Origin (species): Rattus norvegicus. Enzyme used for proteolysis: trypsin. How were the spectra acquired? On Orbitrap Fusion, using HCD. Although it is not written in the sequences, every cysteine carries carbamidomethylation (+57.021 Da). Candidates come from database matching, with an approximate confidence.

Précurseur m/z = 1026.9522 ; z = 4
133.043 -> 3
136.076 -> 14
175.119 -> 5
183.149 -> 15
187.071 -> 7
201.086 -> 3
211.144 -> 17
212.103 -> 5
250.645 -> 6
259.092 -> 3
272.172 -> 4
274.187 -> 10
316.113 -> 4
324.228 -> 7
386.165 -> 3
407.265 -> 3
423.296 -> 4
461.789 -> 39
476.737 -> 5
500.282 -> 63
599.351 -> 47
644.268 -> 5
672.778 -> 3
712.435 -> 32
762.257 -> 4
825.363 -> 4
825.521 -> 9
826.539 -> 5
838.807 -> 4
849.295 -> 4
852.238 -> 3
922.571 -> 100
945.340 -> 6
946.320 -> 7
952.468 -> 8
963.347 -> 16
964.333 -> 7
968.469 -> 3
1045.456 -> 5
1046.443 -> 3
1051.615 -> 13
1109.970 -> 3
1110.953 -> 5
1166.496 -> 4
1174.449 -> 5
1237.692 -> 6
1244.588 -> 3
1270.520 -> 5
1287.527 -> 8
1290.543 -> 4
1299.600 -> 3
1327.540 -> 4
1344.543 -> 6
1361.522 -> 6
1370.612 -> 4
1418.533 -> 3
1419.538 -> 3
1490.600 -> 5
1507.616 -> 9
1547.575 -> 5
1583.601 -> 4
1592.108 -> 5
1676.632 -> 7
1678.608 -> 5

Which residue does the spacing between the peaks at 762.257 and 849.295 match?
The residue matching the gap of 87.038 is serine (S), residue mass 87.032.

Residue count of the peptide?
The peptide has 36 residues.

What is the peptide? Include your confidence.
1) AEGQSCESNPNLGYPCSHVMLSCCEGEEPLIVPEVR (secure, 99%)

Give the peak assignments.
133.043 (imm C(cam)), 136.076 (imm Y), 175.119 (y1), 183.149 (PL-CO internal), 187.071 (EG internal), 201.086 (b2), 211.144 (PL internal), 212.103 (NP internal), 250.645 (y4 2+), 259.092 (EE internal), 274.187 (y2), 316.113 (EGE internal), 324.228 (PLI internal), 386.165 (b4), 423.296 (PLIV internal), 461.789 (y8 2+), 500.282 (y4), 599.351 (y5), 712.435 (y6), 762.257 (b7), 825.521 (y7), 849.295 (b8), 922.571 (y8), 945.340 (b9-H2O), 946.320 (b9-NH3), 963.347 (b9), 1051.615 (y9), 1109.970 (b20 2+), 1166.496 (b21 2+), 1174.449 (b11), 1237.692 (y11), 1270.520 (b12-NH3), 1287.527 (b12), 1299.600 (y22 2+), 1327.540 (b13-NH3), 1344.543 (b13), 1361.522 (b24-NH3 2+), 1490.600 (b14-NH3), 1507.616 (b14), 1583.601 (b28-NH3 2+), 1592.108 (b28 2+)